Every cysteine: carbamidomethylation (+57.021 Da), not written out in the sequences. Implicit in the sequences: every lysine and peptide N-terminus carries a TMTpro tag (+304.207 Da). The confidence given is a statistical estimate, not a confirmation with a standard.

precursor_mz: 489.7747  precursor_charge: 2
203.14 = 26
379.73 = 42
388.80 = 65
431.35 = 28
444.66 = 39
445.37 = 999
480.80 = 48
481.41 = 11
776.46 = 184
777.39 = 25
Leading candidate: ESPSAIA
Confidence: 60%
Peak annotations:
y2	203.14
prec-H2O++	480.80
b5	776.46
b5 M+1	777.39

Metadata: The sample material stems from Homo sapiens. Conditions of this sample: strain: Ramos; material: cells; extract: streptavidin enrichment of probe-labelled proteins (protein-directed ABPP); method: TMT multiplex, MS3, Orbitrap; multiplexed conditions: DMSO or competitors FWG-1A, FWG-1B, FWG-2A, FWG-2B (50 µM, 3 h) followed by alkyne probes FWG-3A, FWG-3B, FWG-4A, FWG-4B (10 µM, 1 h); fraction: 03. Digestion of the proteins employed trypsin. For these spectra the fragmentation method was CID. Fragment masses are of low resolution, good to about 0.5 m/z.